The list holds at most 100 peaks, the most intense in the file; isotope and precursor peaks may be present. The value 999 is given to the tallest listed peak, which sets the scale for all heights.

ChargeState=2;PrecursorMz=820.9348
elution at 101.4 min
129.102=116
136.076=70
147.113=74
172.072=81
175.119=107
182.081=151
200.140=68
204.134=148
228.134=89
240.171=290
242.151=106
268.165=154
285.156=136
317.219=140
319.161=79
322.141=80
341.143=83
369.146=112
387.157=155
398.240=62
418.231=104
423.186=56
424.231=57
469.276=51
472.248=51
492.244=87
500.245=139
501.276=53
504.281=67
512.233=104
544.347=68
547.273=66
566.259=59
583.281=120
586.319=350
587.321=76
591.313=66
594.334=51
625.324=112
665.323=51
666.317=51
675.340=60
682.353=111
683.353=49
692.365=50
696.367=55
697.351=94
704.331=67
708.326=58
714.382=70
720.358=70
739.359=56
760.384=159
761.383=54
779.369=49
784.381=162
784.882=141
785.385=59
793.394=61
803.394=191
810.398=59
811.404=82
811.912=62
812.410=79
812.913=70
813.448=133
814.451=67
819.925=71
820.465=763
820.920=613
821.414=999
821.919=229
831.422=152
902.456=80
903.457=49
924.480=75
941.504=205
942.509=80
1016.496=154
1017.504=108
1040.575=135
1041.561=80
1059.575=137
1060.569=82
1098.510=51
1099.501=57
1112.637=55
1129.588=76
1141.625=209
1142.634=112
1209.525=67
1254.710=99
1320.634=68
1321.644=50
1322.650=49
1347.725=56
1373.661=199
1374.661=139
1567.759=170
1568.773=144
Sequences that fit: {"[+57.0215]-GGSQLTVQVQPAGDVK": "60%"}
Observed mass: 1639.855 Da
Ion assignments:
m/z 129.102: y1-H2O
m/z 147.113: y1
m/z 172.072: b2
m/z 341.143: int. PAGD
m/z 387.157: b4
m/z 418.231: y4
m/z 500.245: b5
m/z 583.281: b6-H2O
m/z 586.319: y6
m/z 587.321: y6 iso1
m/z 682.353: b7-H2O
m/z 683.353: b7-H2O iso1
m/z 696.367: y7-H2O
m/z 697.351: y7-NH3
m/z 714.382: y7
m/z 811.404: b8-NH3
m/z 812.410: b8-NH3 iso1
m/z 813.448: y8
m/z 814.451: y8 iso1
m/z 924.480: y9-NH3
m/z 941.504: y9
m/z 942.509: y9 iso1
m/z 1040.575: y10
m/z 1141.625: y11
m/z 1142.634: y11 iso1
m/z 1254.710: y12

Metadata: Recorded for this sample: organism: Synechococcus; treatment: uninfected. Protease for the digest: trypsin. Fragment spectra were generated by HCD and measured on Q Exactive.